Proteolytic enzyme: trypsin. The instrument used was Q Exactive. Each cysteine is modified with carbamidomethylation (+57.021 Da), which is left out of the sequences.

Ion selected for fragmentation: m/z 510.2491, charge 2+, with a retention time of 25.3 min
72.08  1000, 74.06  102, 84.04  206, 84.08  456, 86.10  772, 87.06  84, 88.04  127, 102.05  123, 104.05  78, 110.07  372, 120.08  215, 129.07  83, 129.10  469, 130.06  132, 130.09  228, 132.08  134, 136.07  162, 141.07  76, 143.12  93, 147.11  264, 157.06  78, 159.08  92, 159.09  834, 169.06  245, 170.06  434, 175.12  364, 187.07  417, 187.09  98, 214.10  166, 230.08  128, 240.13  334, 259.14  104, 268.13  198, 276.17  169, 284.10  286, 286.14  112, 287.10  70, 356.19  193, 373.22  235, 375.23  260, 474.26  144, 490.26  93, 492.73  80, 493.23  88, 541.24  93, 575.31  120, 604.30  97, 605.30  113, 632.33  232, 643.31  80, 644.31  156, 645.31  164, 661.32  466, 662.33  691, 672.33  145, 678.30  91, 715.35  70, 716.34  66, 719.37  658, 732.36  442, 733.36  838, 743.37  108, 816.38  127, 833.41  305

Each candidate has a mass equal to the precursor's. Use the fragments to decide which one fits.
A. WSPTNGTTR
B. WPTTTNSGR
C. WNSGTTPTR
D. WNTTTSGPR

C fits best. Matched b and y ions stand at 3 for A, 2 for B, 8 for C and 4 for D.

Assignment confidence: 0.99
Explained peaks: W immonium (159.09); y7 (719.37); y1 (175.12); y8 (833.41); b2-NH3 (284.10); y3 (373.22); y6 (632.33); y3-NH3 (356.19); y2 (276.17); y4 (474.26); y8-NH3 (816.38); y5 (575.31); y2-NH3 (259.14); T immonium (74.06); N immonium (87.06)